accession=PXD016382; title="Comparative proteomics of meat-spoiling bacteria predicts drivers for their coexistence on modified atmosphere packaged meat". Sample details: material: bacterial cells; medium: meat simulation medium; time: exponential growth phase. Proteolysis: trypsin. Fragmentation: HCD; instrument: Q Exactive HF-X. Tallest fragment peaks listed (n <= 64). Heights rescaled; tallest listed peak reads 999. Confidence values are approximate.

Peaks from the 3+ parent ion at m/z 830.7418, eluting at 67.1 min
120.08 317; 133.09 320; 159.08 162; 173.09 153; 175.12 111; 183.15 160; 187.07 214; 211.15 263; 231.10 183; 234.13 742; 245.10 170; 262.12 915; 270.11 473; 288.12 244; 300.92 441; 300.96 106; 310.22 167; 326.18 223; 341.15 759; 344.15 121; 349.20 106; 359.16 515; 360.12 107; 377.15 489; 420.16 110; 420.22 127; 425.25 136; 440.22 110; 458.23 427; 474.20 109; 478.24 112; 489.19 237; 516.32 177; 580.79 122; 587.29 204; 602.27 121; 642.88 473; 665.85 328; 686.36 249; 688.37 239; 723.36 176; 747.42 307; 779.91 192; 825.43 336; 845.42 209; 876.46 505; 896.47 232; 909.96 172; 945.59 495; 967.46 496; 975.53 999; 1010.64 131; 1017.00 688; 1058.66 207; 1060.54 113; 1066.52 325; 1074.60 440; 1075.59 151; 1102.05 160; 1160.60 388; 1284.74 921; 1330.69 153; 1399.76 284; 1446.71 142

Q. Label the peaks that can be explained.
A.
| m/z | ion |
|---|---|
| 159.08 | a2+ |
| 175.12 | y1+ |
| 187.07 | b2+ |
| 270.11 | b3-H2O+ |
| 288.12 | b3+ |
| 341.15 | b4-H2O+ |
| 344.15 | internal VDE |
| 359.16 | b4+ |
| 440.22 | b5-H2O+ |
| 458.23 | b5+ |
| 516.32 | y4+ |
| 580.79 | y10++ |
| 665.85 | y12++ |
| 688.37 | y6+ |
| 723.36 | y13++ |
| 779.91 | y14++ |
| 825.43 | y7+ |
| 845.42 | y15++ |
| 896.47 | y8+ |
| 909.96 | y16++ |
| 967.46 | y17++ |
| 1017.00 | y18++ |
| 1066.52 | y19++ |
| 1102.05 | y20++ |
| 1160.60 | y10+ |
| 1330.69 | y12+ |

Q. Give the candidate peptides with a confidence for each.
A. {"DATAVVDEMLDGLTYAHGDLVER": "confident, 99%"}